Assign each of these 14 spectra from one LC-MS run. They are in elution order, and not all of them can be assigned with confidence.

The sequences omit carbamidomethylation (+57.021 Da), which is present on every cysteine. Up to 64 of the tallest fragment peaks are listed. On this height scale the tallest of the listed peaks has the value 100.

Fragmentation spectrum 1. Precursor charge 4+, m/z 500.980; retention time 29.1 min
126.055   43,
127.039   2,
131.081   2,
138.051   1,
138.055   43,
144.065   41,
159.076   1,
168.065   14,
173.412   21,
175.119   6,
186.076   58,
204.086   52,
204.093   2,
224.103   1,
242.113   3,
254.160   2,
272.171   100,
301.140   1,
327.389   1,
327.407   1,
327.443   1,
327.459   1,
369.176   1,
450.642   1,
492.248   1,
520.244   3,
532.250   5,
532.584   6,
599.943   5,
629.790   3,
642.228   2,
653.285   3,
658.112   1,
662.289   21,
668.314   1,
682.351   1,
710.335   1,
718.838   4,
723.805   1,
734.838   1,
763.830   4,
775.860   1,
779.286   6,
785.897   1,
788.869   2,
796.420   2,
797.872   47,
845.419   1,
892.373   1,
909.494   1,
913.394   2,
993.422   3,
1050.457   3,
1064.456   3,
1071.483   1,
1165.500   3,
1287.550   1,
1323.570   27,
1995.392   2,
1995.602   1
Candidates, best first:
#1 GTTATLHCGATHDPR with O-linked sugar of composition HexNAc2 (+406.159 Da); the site is not settled (prob. 90%)
Assignments:
* 175.119 = y1
* 272.171 = y2
* 913.394 = y8
* 1050.457 = y9
* 668.314 = y12²⁺
* 718.838 = y13²⁺
* 159.076 = b2
* 682.351 = b7
* 1071.483 = b11
* 1323.570 = b13
* 662.289 = b13²⁺
* 254.160 = y2-H2O
* 242.113 = b3-H2O
* 653.285 = b13-H2O²⁺
* 131.081 = a2
* 138.055 = HexNAc fragment
* 144.065 = HexNAc fragment
* 168.065 = HexNAc-2H2O
* 186.076 = HexNAc-H2O
* 204.086 = HexNAc
* 532.250 = Y0³⁺
* 599.943 = Y1³⁺
* 797.872 = Y0²⁺
* 532.584 = Y0³⁺ 13C

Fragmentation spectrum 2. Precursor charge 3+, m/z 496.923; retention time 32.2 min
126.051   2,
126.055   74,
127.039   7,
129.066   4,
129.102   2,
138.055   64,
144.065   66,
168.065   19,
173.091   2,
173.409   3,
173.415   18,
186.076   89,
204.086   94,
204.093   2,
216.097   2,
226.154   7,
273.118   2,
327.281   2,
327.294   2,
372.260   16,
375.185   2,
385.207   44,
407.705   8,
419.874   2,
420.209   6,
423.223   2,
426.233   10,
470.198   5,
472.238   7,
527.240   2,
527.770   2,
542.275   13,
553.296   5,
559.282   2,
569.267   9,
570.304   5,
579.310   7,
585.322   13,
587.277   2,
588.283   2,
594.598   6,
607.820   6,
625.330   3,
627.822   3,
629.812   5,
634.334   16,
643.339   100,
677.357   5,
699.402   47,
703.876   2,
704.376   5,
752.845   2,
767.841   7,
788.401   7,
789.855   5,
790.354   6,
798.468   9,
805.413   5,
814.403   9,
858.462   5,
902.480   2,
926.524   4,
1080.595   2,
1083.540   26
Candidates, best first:
#1 AGSGSQVPTEPKK plus O-linked sugar of composition HexNAc1 (+203.079 Da), site not determined (prob. 90%)
Assignments:
* 372.260 = y3
* 699.402 = y6
* 798.468 = y7
* 926.524 = y8
* 579.310 = y11²⁺
* 607.820 = y12²⁺
* 129.066 = b2
* 216.097 = b3
* 273.118 = b4
* 587.277 = b7
* 129.102 = y1-H2O
* 585.322 = y5-NH3
* 570.304 = y11-H2O²⁺
* 470.198 = b6-H2O
* 569.267 = b7-H2O
* 559.282 = a7
* 138.055 = HexNAc fragment
* 144.065 = HexNAc fragment
* 168.065 = HexNAc-2H2O
* 186.076 = HexNAc-H2O
* 204.086 = HexNAc
* 643.339 = Y0²⁺
* 226.154 = int(PK)
* 426.233 = int(QVPT)
* 553.296 = int(PTEPK)

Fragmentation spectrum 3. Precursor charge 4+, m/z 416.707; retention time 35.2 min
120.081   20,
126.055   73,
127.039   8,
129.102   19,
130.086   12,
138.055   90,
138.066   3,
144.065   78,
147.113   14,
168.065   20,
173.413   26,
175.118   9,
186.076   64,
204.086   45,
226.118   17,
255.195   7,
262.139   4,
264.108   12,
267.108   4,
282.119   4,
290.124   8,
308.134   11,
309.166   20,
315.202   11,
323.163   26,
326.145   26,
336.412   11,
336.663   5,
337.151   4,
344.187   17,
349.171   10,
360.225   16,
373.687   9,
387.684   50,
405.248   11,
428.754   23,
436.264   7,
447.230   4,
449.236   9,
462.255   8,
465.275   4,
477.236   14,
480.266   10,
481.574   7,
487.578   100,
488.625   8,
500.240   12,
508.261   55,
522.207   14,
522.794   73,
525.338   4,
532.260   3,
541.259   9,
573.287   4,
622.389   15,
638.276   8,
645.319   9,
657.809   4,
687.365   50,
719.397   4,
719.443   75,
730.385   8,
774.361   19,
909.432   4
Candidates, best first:
#1 DRVHHEPQLS[+203.0794]DK (prob. 90%)
Assignments:
* 147.113 = y1
* 262.139 = y2
* 349.171 = y3
* 462.255 = y4
* 687.365 = y6
* 344.187 = y6²⁺
* 477.236 = y8²⁺
* 449.236 = y11³⁺
* 508.261 = b4
* 645.319 = b5
* 323.163 = b5²⁺
* 774.361 = b6
* 387.684 = b6²⁺
* 500.240 = b8²⁺
* 657.809 = b11²⁺
* 129.102 = y1-H2O
* 130.086 = y1-NH3
* 573.287 = y5-NH3
* 480.266 = a4
* 138.055 = HexNAc fragment
* 144.065 = HexNAc fragment
* 168.065 = HexNAc-2H2O
* 186.076 = HexNAc-H2O
* 204.086 = HexNAc
* 487.578 = Y0³⁺
* 226.118 = int(PQ)
* 267.108 = int(HE)
* 541.259 = int(PQLSD)

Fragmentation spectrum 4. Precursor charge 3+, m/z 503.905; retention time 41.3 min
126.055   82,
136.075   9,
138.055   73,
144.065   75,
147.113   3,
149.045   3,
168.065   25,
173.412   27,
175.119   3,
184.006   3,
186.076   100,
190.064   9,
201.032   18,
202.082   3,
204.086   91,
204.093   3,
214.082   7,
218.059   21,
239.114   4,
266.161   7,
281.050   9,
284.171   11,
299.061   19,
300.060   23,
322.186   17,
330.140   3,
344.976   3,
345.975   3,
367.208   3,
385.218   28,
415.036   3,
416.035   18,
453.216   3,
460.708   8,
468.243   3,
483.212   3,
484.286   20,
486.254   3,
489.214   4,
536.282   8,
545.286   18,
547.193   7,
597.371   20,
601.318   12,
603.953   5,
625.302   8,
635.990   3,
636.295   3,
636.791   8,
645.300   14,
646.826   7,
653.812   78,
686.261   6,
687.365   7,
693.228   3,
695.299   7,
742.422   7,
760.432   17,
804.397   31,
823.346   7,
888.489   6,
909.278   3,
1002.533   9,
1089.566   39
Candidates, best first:
#1 GCSNQYLVTHK with O-linked sugar of composition HexNAc1 (+203.079 Da); the site is not settled (prob. 90%)
Assignments:
* 147.113 = y1
* 284.171 = y2
* 385.218 = y3
* 484.286 = y4
* 597.371 = y5
* 760.432 = y6
* 888.489 = y7
* 1002.533 = y8
* 1089.566 = y9
* 545.286 = y9²⁺
* 625.302 = y10²⁺
* 218.059 = b2
* 547.193 = b5
* 823.346 = b7
* 266.161 = y2-H2O
* 367.208 = y3-H2O
* 742.422 = y6-H2O
* 536.282 = y9-H2O²⁺
* 693.228 = b6-NH3
* 190.064 = a2
* 138.055 = HexNAc fragment
* 144.065 = HexNAc fragment
* 168.065 = HexNAc-2H2O
* 186.076 = HexNAc-H2O
* 204.086 = HexNAc
* 653.812 = Y0²⁺
* 202.082 = int(SN)
* 239.114 = int(TH)
* 330.140 = int(SNQ)
* 136.075 = imm Y

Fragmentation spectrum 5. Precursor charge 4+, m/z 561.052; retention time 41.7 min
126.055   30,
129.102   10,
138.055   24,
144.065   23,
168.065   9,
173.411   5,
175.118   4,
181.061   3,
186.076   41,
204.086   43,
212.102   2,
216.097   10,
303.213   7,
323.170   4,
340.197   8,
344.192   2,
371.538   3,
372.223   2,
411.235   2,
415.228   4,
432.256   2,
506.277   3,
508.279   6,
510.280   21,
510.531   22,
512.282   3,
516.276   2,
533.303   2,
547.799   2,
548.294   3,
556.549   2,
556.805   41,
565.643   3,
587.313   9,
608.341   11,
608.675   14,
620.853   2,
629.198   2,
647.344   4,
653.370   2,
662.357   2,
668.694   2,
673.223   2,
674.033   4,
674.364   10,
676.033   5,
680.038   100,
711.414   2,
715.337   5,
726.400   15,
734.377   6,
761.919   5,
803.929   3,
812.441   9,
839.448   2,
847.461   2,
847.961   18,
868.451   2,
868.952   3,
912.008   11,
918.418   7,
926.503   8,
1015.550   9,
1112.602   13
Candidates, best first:
#1 SQKATAPNKPPALSNTEKR + O-linked sugar of composition HexNAc1 (+203.079 Da) (site open) (prob. 90%)
Assignments:
* 175.118 = y1
* 303.213 = y2
* 432.256 = y3
* 533.303 = y4
* 647.344 = y5
* 734.377 = y6
* 847.461 = y7
* 1015.550 = y9
* 508.279 = y9²⁺
* 1112.602 = y10
* 556.805 = y10²⁺
* 371.538 = y10³⁺
* 620.853 = y11²⁺
* 726.400 = y13²⁺
* 761.919 = y14²⁺
* 812.441 = y15²⁺
* 847.961 = y16²⁺
* 565.643 = y16³⁺
* 912.008 = y17²⁺
* 608.341 = y17³⁺
* 216.097 = b2
* 344.192 = b3
* 415.228 = b4
* 516.276 = b5
* 587.313 = b6
* 926.503 = b9
* 512.282 = b10²⁺
* 803.929 = b16²⁺
* 868.451 = b17²⁺
* 547.799 = y10-H2O²⁺
* 548.294 = y10-NH3²⁺
* 839.448 = y16-NH3²⁺
* 138.055 = HexNAc fragment
* 144.065 = HexNAc fragment
* 168.065 = HexNAc-2H2O
* 186.076 = HexNAc-H2O
* 204.086 = HexNAc
* 510.280 = Y0⁴⁺
* 680.038 = Y0³⁺
* 212.102 = int(PN)
* 340.197 = int(PNK)
* 372.223 = int(KATA)
* 411.235 = int(APNK)
* 510.531 = Y0⁴⁺ 13C
* 608.675 = y17³⁺ 13C
* 868.952 = b17²⁺ 13C

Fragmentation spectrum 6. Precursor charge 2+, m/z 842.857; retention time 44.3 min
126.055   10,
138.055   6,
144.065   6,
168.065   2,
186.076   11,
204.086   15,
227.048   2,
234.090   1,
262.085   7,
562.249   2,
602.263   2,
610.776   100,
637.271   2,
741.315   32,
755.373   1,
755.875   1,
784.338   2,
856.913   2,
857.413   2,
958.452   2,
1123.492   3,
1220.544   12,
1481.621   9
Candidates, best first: unknown

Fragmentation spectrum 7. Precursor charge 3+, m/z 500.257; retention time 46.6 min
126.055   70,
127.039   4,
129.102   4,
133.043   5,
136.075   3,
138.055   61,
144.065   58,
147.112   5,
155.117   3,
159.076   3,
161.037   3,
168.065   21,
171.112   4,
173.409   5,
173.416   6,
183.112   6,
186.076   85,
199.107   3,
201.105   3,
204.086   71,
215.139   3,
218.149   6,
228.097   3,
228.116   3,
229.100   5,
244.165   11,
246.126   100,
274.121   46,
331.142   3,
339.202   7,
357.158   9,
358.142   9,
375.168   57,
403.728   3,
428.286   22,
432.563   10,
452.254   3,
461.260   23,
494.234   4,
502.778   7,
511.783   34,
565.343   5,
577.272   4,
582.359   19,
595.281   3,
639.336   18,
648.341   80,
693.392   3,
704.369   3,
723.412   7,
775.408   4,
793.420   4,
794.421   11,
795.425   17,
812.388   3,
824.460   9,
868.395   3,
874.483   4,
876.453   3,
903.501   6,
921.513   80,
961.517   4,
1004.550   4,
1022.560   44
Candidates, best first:
#1 CITPTGTHPLAK with O-linked sugar of composition HexNAc1 (+203.079 Da) (unlocalised) (prob. 90%)
Assignments:
* 147.112 = y1
* 218.149 = y2
* 428.286 = y4
* 565.343 = y5
* 723.412 = y7
* 824.460 = y8
* 921.513 = y9
* 461.260 = y9²⁺
* 1022.560 = y10
* 511.783 = y10²⁺
* 274.121 = b2
* 375.168 = b3
* 868.395 = b8
* 129.102 = y1-H2O
* 403.728 = y8-H2O²⁺
* 903.501 = y9-H2O
* 452.254 = y9-H2O²⁺
* 1004.550 = y10-H2O
* 502.778 = y10-H2O²⁺
* 357.158 = b3-H2O
* 133.043 = a1
* 246.126 = a2
* 138.055 = HexNAc fragment
* 144.065 = HexNAc fragment
* 168.065 = HexNAc-2H2O
* 186.076 = HexNAc-H2O
* 204.086 = HexNAc
* 432.563 = Y0³⁺
* 648.341 = Y0²⁺
* 159.076 = int(TG)
* 171.112 = int(TP-CO)
* 199.107 = int(TP)
* 215.139 = int(IT)
* 494.234 = int(PTGTH)

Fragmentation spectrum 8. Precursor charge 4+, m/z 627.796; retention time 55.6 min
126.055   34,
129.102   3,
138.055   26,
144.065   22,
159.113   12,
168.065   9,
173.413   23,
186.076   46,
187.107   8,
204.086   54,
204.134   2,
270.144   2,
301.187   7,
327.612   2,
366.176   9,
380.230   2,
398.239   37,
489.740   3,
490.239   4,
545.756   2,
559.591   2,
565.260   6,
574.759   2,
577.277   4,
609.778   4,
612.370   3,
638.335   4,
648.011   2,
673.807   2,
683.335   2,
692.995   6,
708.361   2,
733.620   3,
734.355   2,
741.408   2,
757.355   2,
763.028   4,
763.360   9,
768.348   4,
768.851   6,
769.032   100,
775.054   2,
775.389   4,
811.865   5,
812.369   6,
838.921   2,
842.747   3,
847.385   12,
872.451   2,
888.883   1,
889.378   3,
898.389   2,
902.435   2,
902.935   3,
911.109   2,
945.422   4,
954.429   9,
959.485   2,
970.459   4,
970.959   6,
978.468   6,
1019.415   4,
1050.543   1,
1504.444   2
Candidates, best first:
#1 DLHHSNGEEKAQSMETLPPGK and O-linked sugar of composition HexNAc1 (+203.079 Da), position not fixed by the fragments (prob. 90%)
Assignments:
* 204.134 = y2
* 301.187 = y3
* 398.239 = y4
* 612.370 = y6
* 741.408 = y7
* 872.451 = y8
* 959.485 = y9
* 708.361 = y13²⁺
* 970.459 = y18²⁺
* 692.995 = y19³⁺
* 366.176 = b3
* 1019.415 = b9
* 609.778 = b11²⁺
* 673.807 = b12²⁺
* 954.429 = b17²⁺
* 129.102 = y1-H2O
* 187.107 = y2-NH3
* 380.230 = y4-H2O
* 888.883 = b16-H2O²⁺
* 889.378 = b16-NH3²⁺
* 945.422 = b17-H2O²⁺
* 138.055 = HexNAc fragment
* 144.065 = HexNAc fragment
* 168.065 = HexNAc-2H2O
* 186.076 = HexNAc-H2O
* 204.086 = HexNAc
* 769.032 = Y0³⁺
* 970.959 = y18²⁺ 13C

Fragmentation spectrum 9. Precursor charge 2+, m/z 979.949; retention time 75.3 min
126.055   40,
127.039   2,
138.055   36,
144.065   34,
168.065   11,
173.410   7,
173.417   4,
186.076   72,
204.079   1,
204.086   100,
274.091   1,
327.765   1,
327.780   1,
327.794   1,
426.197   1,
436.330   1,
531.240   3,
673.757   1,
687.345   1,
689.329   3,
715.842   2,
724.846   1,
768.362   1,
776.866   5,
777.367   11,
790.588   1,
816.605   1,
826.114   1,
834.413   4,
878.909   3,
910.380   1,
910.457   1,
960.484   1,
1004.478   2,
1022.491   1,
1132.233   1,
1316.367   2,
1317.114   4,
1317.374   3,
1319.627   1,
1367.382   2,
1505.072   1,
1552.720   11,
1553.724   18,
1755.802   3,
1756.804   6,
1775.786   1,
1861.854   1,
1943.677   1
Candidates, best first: unknown

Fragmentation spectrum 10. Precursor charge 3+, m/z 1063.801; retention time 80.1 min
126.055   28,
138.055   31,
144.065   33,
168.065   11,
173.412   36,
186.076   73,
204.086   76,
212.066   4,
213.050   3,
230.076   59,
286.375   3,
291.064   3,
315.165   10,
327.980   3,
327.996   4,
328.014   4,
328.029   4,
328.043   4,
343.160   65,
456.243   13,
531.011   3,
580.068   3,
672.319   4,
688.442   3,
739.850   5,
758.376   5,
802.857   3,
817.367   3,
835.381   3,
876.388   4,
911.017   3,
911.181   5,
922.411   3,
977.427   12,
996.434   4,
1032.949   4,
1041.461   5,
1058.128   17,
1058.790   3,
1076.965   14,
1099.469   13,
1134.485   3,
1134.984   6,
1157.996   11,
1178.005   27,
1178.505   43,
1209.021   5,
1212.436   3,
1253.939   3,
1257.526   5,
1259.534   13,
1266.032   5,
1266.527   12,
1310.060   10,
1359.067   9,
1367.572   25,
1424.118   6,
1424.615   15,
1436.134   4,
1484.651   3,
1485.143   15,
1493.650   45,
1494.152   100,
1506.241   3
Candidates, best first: no peptide assigned

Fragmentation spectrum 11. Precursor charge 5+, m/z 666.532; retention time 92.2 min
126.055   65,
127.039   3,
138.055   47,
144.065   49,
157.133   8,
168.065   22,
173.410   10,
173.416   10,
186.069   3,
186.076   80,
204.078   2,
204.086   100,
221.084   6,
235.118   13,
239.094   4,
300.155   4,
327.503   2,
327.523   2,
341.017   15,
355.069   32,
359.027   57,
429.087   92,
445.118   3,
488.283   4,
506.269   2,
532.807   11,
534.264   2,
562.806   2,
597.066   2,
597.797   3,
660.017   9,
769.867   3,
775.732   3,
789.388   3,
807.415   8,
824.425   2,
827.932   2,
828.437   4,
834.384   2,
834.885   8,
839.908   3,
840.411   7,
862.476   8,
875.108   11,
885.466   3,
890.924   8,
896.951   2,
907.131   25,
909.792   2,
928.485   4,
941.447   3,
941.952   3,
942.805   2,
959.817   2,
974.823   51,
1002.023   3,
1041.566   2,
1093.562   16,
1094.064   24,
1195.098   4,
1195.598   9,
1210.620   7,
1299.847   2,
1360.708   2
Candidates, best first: no reliable match

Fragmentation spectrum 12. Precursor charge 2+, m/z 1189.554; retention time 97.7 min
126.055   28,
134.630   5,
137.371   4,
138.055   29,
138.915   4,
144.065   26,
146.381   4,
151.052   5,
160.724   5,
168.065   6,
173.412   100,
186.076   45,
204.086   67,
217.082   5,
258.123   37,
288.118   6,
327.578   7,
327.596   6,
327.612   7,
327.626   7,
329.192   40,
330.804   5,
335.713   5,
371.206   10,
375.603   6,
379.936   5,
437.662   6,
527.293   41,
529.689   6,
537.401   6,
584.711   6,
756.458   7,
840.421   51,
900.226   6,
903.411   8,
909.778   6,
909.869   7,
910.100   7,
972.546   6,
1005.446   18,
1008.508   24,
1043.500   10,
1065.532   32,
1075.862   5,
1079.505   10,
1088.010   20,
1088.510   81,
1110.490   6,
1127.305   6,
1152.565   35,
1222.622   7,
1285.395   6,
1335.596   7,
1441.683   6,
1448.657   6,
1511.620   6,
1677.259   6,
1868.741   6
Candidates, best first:
#1 AWIYCESLSGPAPSEPTPGR with O-linked sugar of composition HexNAc1 (+203.079 Da); the site is not settled (prob. 90%)
Assignments:
* 329.192 = y3
* 527.293 = y5
* 840.421 = y8
* 1008.508 = y10
* 1065.532 = y11
* 1152.565 = y12
* 258.123 = b2
* 371.206 = b3
* 1110.490 = b9
* 1335.596 = b12
* 1005.446 = b8-H2O
* 138.055 = HexNAc fragment
* 144.065 = HexNAc fragment
* 168.065 = HexNAc-2H2O
* 186.076 = HexNAc-H2O
* 204.086 = HexNAc
* 1088.010 = Y0²⁺
* 217.082 = int(ES)

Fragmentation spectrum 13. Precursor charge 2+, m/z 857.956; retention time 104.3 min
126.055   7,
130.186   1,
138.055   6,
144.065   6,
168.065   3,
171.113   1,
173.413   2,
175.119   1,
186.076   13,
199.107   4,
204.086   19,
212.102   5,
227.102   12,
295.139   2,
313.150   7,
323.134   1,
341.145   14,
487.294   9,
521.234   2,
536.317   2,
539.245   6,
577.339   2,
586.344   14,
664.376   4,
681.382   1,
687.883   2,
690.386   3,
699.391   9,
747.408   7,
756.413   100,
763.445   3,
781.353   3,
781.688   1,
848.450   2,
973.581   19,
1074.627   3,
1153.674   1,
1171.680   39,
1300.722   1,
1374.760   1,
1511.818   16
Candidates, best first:
#1 GGPEPTPLVQTFLR with O-linked sugar of composition HexNAc1 (+203.079 Da) (unlocalised) (prob. 90%)
Assignments:
* 175.119 = y1
* 536.317 = y4
* 664.376 = y5
* 763.445 = y6
* 973.581 = y8
* 487.294 = y8²⁺
* 1074.627 = y9
* 1171.680 = y10
* 586.344 = y10²⁺
* 1300.722 = y11
* 699.391 = y12²⁺
* 212.102 = b3
* 341.145 = b4
* 539.245 = b6
* 848.450 = b9
* 1153.674 = y10-H2O
* 577.339 = y10-H2O²⁺
* 690.386 = y12-H2O²⁺
* 323.134 = b4-H2O
* 521.234 = b6-H2O
* 313.150 = a4
* 138.055 = HexNAc fragment
* 144.065 = HexNAc fragment
* 168.065 = HexNAc-2H2O
* 186.076 = HexNAc-H2O
* 204.086 = HexNAc
* 756.413 = Y0²⁺
* 1511.818 = Y0
* 171.113 = int(PT-CO)
* 199.107 = int(PT)
* 227.102 = int(PE)

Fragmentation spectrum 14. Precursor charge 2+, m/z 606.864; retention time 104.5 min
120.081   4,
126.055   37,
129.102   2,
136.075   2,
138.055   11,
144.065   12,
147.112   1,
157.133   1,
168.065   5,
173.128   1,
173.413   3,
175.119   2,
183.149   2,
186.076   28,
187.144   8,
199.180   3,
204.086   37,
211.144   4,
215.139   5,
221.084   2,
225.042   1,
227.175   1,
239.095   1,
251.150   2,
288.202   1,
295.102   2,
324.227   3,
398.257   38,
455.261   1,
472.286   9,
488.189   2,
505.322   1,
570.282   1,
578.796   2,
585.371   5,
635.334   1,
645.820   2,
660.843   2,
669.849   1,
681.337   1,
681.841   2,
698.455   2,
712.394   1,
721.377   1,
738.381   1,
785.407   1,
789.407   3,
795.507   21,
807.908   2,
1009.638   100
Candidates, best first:
#1 TLPLLPSLR and O-linked sugar of composition HexNAc1 (+203.079 Da), position not fixed by the fragments (prob. 90%)
Assignments:
* 175.119 = y1
* 288.202 = y2
* 472.286 = y4
* 585.371 = y5
* 698.455 = y6
* 795.507 = y7
* 398.257 = y7²⁺
* 215.139 = b2
* 455.261 = y4-NH3
* 187.144 = a2
* 138.055 = HexNAc fragment
* 144.065 = HexNAc fragment
* 168.065 = HexNAc-2H2O
* 186.076 = HexNAc-H2O
* 204.086 = HexNAc
* 505.322 = Y0²⁺
* 1009.638 = Y0
* 183.149 = int(LP-CO)
* 199.180 = int(LL-CO)
* 211.144 = int(LP)
* 227.175 = int(LL)
* 324.227 = int(LPL)

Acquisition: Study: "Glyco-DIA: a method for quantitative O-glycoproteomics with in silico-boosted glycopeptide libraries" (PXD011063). Sample organism: Homo sapiens. Serum digested with trypsin after RapiGest, reduction and alkylation; C18 cleanup; neuraminidase desialylation; Jacalin lectin weak affinity chromatography for T/Tn glycopeptides; high-pH fractionation; Orbitrap Fusion HCD DDA. Sample details: material: cells; extract: tryptic digest, VVA lectin enrichment (Tn glycopeptides). For digestion, trypsin was used. MS2 spectra: HCD, acquired on Orbitrap Fusion.